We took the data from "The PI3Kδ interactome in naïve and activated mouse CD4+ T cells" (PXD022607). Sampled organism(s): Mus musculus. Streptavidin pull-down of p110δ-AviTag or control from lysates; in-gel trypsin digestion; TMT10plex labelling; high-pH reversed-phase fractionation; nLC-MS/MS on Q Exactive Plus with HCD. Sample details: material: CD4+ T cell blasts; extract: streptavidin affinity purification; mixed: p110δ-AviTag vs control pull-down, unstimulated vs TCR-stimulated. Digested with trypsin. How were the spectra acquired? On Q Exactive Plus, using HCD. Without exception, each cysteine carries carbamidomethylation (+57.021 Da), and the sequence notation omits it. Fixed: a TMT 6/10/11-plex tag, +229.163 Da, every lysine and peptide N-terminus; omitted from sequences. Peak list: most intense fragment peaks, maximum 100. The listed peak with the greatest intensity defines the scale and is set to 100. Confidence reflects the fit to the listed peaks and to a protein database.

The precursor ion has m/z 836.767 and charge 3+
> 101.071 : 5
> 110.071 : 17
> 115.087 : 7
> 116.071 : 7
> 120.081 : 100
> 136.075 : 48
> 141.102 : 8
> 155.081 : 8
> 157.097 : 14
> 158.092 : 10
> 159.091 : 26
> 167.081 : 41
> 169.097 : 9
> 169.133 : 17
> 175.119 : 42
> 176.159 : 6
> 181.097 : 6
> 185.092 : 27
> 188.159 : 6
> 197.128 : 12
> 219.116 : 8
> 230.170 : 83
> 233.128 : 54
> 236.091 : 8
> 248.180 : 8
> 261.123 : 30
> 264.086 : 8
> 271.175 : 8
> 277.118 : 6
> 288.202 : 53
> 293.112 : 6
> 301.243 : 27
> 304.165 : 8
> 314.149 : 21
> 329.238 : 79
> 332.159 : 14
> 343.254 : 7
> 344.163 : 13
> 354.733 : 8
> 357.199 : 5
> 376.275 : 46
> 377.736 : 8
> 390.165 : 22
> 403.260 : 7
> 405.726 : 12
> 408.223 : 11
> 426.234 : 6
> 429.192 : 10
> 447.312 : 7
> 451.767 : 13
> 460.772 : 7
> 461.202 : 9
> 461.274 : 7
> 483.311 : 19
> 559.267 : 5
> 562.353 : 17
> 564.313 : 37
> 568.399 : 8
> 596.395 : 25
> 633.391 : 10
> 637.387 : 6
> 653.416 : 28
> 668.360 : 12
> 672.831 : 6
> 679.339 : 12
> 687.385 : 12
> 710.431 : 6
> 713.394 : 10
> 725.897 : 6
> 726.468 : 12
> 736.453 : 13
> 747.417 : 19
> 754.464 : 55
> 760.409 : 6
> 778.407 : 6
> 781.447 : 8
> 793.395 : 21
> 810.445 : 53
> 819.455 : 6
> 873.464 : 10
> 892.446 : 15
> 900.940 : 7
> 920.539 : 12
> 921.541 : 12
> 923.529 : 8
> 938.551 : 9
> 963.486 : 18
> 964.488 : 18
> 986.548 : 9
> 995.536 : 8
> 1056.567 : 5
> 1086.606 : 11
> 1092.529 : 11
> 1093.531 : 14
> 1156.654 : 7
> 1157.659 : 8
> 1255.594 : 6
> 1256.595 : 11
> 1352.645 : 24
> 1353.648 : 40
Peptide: VPGLGTPSFAPYEANVDFEIR
ID confidence: firm
Close rivals: n/a
Formula: C113[13C]4H175N26[15N]O34; Bonds covered: 16 of 20; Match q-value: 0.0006; Protein's organism: Mus musculus; Observed mass: 2507.279 Da; Order not fixed by the main ion series: P2-G3, P7-S8, F9-A10, F18-E19
Annotated peaks: imm. F 120.08; imm. Y 136.08; y1-NH3 158.09; y1 175.12; cleaved tag 230.17; y2-NH3 271.18; y2 288.20; a1 301.24; internal-PSF-H2O 314.15; b1 329.24; internal-PSF 332.16; internal-PYE 390.17; internal-PGLGT 426.23; internal-APYE 461.20; b3 483.31; y4 564.31; a4 568.40; b4 596.40; b5 653.42; y5 679.34; a6 726.47; b6-H2O 736.45; b6 754.46; y6 778.41; y7 892.45; b8-H2O 920.54; b8-H2O isotope 921.54; b8 938.55; y8 963.49; y8 isotope 964.49; y9 1092.53; y9 isotope 1093.53; b10 1156.65; b10 isotope 1157.66; y10 1255.59; y11 1352.65